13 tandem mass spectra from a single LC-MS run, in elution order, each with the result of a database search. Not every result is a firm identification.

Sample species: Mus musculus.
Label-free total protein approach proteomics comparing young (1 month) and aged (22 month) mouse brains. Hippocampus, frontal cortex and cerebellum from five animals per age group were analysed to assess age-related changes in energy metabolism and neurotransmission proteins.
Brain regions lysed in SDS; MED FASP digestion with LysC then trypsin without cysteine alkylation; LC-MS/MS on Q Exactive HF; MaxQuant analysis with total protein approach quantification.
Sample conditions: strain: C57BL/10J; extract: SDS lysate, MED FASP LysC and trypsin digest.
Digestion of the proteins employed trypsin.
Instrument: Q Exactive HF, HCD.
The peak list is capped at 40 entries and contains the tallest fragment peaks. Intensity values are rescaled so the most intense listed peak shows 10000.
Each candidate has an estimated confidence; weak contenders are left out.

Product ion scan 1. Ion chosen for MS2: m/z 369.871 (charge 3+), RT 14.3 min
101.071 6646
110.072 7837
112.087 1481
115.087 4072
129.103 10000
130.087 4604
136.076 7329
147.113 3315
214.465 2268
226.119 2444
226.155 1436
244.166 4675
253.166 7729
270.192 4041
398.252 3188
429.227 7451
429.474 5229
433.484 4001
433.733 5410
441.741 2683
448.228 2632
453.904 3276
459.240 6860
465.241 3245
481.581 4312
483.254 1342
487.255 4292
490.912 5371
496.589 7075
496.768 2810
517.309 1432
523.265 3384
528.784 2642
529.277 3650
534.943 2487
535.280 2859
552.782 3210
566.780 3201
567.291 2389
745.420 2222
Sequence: PQHDLDRVK (moderate, 70%) / anything else (very low, 30%)
Assigned peaks:
* 129.103 = y1-H2O
* 110.072 = Imm-H
* 101.071 = Imm-Q
* 130.087 = y1-NH3
* 147.113 = y1
* 496.768 = y8-H2O++
* 441.741 = y7++
* 226.119 = b2
* 745.420 = y6
* 112.087 = Imm-R-NH3
* 517.309 = y4

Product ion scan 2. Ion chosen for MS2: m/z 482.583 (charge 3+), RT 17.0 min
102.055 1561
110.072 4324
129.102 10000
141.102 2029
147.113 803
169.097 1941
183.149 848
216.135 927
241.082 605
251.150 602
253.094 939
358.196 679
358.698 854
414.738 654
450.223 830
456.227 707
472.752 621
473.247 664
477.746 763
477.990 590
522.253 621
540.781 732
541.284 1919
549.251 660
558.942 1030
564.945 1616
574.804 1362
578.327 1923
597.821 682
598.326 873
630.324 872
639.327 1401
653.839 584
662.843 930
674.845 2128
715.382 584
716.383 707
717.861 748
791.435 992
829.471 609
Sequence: PAEGGGSVTSRAATGK (high, 90%)
Elemental formula: C58H100N20O23
Bonds covered: 5 of 15
Order not shown by the fragments: G4-V8, T9-G15
Assigned peaks:
* 129.102 = y1-H2O
* 674.845 = y15++
* 141.102 = a2
* 169.097 = b2
* 102.055 = Imm-E
* 639.327 = y14++
* 574.804 = y13++
* 791.435 = y8
* 630.324 = y14-H2O++
* 147.113 = y1

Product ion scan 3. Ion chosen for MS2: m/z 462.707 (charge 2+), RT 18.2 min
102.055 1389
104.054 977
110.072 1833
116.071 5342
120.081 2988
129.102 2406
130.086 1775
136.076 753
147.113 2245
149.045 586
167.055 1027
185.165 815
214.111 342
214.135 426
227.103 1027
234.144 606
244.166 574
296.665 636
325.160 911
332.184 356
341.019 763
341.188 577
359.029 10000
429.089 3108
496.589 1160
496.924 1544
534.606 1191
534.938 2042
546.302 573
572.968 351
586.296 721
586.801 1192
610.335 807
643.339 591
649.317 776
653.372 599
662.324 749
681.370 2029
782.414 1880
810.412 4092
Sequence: GSMHMYAK (low, 45%) / anything else (low, 55%)
Assigned peaks:
* 129.102 = y1-H2O
* 147.113 = y1
* 110.072 = Imm-H
* 130.086 = y1-NH3
* 104.054 = Imm-M
* 325.160 = y5++
* 649.317 = y5
* 136.076 = Imm-Y

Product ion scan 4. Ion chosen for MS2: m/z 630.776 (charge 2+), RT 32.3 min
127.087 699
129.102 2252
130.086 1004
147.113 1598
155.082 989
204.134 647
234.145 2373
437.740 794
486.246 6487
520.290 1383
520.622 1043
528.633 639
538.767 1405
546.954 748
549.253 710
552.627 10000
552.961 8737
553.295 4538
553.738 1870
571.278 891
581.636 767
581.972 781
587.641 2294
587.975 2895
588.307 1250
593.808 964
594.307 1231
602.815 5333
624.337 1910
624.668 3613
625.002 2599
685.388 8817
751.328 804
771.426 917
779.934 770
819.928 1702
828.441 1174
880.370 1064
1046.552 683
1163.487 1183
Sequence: PGPEEAMSEEGK (high, 90%)
Elemental formula: C51H81N13O22S
Bonds covered: 7 of 11
Order not shown by the fragments: P3-E4, A6-M7, S8-E10
Assigned peaks:
* 129.102 = y1-H2O
* 553.738 = y10++
* 147.113 = y1
* 1163.487 = y11
* 880.370 = y8
* 130.086 = y1-NH3
* 155.082 = b2
* 751.328 = y7
* 549.253 = y5
* 127.087 = a2
* 204.134 = y2

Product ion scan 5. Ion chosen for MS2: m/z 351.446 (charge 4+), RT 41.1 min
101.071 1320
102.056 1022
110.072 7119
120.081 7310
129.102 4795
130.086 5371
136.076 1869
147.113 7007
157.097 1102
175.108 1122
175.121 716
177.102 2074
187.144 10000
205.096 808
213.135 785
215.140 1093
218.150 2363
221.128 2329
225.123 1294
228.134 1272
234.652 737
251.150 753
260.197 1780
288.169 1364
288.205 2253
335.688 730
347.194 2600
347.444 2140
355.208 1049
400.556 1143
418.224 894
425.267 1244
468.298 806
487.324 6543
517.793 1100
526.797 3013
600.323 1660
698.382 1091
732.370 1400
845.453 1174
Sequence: TTFERGLELHAK at M+1 (high, 90%)
Elemental formula: C62H100N18O19
Bonds covered: 6 of 11
Order not shown by the fragments: E4-E8
Assigned peaks:
* 120.081 = Imm-F
* 110.072 = Imm-H
* 147.113 = y1
* 130.086 = y1-NH3
* 129.102 = y1-H2O
* 526.797 = y9++
* 218.150 = y2
* 600.323 = y10++
* 400.556 = y10+++
* 175.108 = a2
* 517.793 = y9-H2O++
* 355.208 = y3
* 102.056 = Imm-E
* 468.298 = y4
* 251.150 = internal-LH
* 234.652 = y4++

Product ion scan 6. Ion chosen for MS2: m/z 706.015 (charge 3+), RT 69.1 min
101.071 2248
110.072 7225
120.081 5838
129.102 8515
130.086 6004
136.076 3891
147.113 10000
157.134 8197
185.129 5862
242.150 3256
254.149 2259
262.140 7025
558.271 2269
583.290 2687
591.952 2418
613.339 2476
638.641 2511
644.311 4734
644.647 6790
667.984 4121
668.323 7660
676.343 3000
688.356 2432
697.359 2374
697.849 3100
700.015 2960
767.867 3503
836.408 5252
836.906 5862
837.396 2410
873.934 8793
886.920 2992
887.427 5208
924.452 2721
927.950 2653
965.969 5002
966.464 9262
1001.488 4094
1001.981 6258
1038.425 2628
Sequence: IASATHNIYAYRIFCEDK at M+1 (moderate, 80%) / IASATHN(+0.98)IYAYRIFCEDK (very low, 10%)
Assigned peaks, taking the likeliest candidate:
* 147.113 = y1
* 966.464 = y16++ 13C
* 129.102 = y1-H2O
* 157.134 = a2
* 668.323 = y17+++ 13C
* 110.072 = Imm-H
* 262.140 = y2
* 644.647 = y16+++ 13C
* 1001.981 = y17++ 13C
* 130.086 = y1-NH3
* 185.129 = b2
* 836.906 = y13++ 13C
* 120.081 = Imm-F
* 836.408 = y13++
* 887.427 = y14++ 13C
* 965.969 = y16++
* 644.311 = y16+++
* 667.984 = y17+++
* 1001.488 = y17++
* 136.076 = Imm-Y
* 767.867 = y12++
* 886.920 = y14++
* 700.015 = precursor-NH3+++
* 254.149 = b3-H2O

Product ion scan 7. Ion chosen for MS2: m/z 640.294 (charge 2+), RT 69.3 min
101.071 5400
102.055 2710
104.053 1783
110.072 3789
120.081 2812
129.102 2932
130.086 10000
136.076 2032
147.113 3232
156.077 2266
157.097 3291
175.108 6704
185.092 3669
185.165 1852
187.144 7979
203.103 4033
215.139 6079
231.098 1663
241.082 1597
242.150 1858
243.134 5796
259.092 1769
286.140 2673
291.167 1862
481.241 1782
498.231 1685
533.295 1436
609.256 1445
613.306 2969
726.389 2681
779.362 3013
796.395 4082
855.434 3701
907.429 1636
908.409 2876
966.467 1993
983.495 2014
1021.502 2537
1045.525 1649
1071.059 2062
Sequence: EELEDMLESGK (very high, 99%)
Elemental formula: C52H86N12O23S
Bonds covered: 6 of 10
Specificity: one end was not made by the enzyme
Order not shown by the fragments: D5-M6, L7-E8, S9-G10
Assigned peaks:
* 130.086 = y1-NH3
* 147.113 = y1
* 779.362 = y7
* 129.102 = y1-H2O
* 908.409 = y8
* 102.055 = a1
* 1021.502 = y9
* 291.167 = y3
* 104.053 = Imm-M
* 259.092 = b2
* 231.098 = a2
* 241.082 = b2-H2O
* 533.295 = y5

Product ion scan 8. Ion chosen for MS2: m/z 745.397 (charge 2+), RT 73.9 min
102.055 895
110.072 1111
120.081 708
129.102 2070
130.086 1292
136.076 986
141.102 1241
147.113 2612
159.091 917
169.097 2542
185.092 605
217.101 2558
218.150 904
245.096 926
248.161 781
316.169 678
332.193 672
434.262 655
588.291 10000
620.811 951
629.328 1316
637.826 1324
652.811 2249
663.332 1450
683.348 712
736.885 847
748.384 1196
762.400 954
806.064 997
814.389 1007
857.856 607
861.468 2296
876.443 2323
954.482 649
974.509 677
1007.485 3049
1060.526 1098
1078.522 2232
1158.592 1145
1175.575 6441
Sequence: LRCVFELPAENAK (high, 90%)
Elemental formula: C66H108N18O19S
Bonds covered: 5 of 12
Order not shown by the fragments: L1-E6, P8-E10
Assigned peaks:
* 147.113 = y1
* 861.468 = b7
* 129.102 = y1-H2O
* 663.332 = b12-H2O++
* 629.328 = y6
* 130.086 = y1-NH3
* 748.384 = b6
* 1158.592 = b10
* 218.150 = y2
* 102.055 = Imm-E
* 736.885 = precursor-NH3++
* 120.081 = Imm-F
* 332.193 = y3

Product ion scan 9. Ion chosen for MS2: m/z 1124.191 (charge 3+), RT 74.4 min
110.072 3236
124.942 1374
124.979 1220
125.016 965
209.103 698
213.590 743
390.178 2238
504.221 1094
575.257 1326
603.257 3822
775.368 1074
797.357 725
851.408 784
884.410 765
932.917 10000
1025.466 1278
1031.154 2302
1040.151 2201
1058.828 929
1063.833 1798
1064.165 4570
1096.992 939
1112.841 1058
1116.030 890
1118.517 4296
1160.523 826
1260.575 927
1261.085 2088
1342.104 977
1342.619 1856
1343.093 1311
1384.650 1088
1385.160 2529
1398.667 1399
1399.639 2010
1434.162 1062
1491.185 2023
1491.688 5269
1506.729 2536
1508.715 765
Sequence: RAEMN(+0.98)GLAAQGRYEGSGDGGAAAQSLYIANHAY (high, 90%)
Elemental formula: C142H216N44O50S
Bonds covered: 9 of 32
Order not shown by the fragments: R1-N5, G6-D18, G19-A21, A22-Q24, S25-L26, H31-Y33
Assigned peaks:
* 932.917 = b18++
* 1491.688 = b30++ 13C
* 1118.517 = precursor-NH3+++
* 603.257 = b5
* 110.072 = Imm-H
* 1506.729 = y15
* 1385.160 = y28++ 13C
* 390.178 = y3
* 1261.085 = b26++ 13C
* 1491.185 = b30++
* 1398.667 = b28++
* 575.257 = y5
* 1025.466 = b21++
* 504.221 = y4
* 1384.650 = y28++
* 1434.162 = b29++
* 1342.104 = b27++
* 1260.575 = b26++
* 1160.523 = b24++
* 851.408 = y7
* 209.103 = internal-HA

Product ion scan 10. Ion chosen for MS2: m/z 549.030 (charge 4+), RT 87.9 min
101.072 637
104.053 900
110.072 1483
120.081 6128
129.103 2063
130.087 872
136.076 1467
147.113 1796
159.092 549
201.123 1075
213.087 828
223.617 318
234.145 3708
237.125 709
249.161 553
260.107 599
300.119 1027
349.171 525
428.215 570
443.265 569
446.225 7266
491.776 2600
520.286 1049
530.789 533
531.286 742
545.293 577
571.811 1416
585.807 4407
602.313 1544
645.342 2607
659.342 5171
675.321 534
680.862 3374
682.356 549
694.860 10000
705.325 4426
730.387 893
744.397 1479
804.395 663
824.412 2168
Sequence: VNDRRILDGMFAVCGVPDSK at M+1 (very high, 99%)
Elemental formula: C93H154N28O29S2
Bonds covered: 12 of 19
Order not shown by the fragments: V1-D8
Assigned peaks:
* 694.860 = b12++
* 446.225 = y4
* 120.081 = Imm-F
* 659.342 = b11++
* 705.325 = y7
* 585.807 = b10++
* 234.145 = y2
* 491.776 = b8++
* 824.412 = b15++
* 129.103 = y1-H2O
* 147.113 = y1
* 602.313 = y6
* 744.397 = b13++
* 520.286 = b9++
* 300.119 = internal-PDS
* 104.053 = Imm-M
* 130.087 = y1-NH3
* 213.087 = internal-PD
* 804.395 = y8
* 260.107 = internal-VCG
* 545.293 = y5
* 428.215 = y4-H2O
* 349.171 = y3
* 223.617 = y4++

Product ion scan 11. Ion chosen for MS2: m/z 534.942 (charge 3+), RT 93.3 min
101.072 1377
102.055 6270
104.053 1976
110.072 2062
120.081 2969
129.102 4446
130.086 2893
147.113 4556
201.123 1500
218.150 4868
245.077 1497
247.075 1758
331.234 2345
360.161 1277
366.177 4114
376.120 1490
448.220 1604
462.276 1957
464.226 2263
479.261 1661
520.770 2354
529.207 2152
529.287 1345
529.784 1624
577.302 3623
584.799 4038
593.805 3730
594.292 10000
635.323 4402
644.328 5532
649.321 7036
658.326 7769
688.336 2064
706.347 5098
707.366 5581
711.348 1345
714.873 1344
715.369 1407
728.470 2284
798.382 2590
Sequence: DIHLDLPSTNFVCK at M+1 (very high, 99%)
Elemental formula: C71H112N18O22S
Bonds covered: 7 of 13
Order not shown by the fragments: D1-H3, T9-C13
Assigned peaks:
* 594.292 = b5
* 707.366 = b6
* 147.113 = y1
* 129.102 = y1-H2O
* 366.177 = b3
* 120.081 = Imm-F
* 130.086 = y1-NH3
* 798.382 = y7
* 110.072 = Imm-H
* 479.261 = b4
* 448.220 = y8++
* 201.123 = a2
* 711.348 = y6

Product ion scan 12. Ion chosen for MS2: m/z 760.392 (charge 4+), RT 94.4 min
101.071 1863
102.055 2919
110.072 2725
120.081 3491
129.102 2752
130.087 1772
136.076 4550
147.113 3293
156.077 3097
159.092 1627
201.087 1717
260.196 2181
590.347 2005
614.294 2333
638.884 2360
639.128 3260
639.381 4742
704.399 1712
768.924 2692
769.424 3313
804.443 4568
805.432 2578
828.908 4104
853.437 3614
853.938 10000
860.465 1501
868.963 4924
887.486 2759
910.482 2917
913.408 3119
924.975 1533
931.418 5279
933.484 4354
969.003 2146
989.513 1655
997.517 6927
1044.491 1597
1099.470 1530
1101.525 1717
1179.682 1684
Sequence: TFEHVTSEIGAEEAEEVGVEHLLRDIK at M+1 (high, 90%)
Elemental formula: C132H209N35O47
Bonds covered: 12 of 26
Order not shown by the fragments: T1-V5, T6-E8, E16-V17, G18-D25
Assigned peaks:
* 997.517 = y18++
* 931.418 = b8
* 868.963 = y15++
* 804.443 = y14++
* 933.484 = y16++
* 120.081 = Imm-F
* 769.424 = y13++ 13C
* 147.113 = y1
* 913.408 = b8-H2O
* 102.055 = Imm-E
* 129.102 = y1-H2O
* 110.072 = Imm-H
* 768.924 = y13++
* 614.294 = b5
* 260.196 = y2
* 969.003 = y17++
* 590.347 = y10++
* 130.087 = y1-NH3
* 201.087 = internal-AE
* 1101.525 = b10
* 704.399 = y12++
* 1179.682 = y10
* 1044.491 = b9
* 924.975 = y16-NH3++

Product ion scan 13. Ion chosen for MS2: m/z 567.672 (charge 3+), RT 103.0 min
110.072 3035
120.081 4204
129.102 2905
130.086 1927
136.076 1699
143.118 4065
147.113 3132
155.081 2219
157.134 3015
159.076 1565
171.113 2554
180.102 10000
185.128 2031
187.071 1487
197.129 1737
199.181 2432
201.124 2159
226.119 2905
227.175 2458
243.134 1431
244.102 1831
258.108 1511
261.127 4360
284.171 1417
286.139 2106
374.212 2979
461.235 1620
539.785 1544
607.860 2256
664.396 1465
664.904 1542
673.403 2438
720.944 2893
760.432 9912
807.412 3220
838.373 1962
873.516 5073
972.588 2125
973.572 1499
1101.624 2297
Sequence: LM(+15.99)LLLEVISGERLAK (very high, 99%)
Elemental formula: C76H137N19O22S
Bonds covered: 9 of 14
Order not shown by the fragments: L1-M2, G10-A14
Assigned peaks:
* 760.432 = y7
* 873.516 = y8
* 261.127 = b2
* 147.113 = y1
* 374.212 = b3
* 129.102 = y1-H2O
* 720.944 = y13++
* 673.403 = y6
* 1101.624 = y10
* 607.860 = y11++
* 201.124 = y2-NH3
* 972.588 = y9
* 130.086 = y1-NH3
* 197.129 = b2-CH4SO
* 664.904 = y12++ 13C
* 664.396 = y12++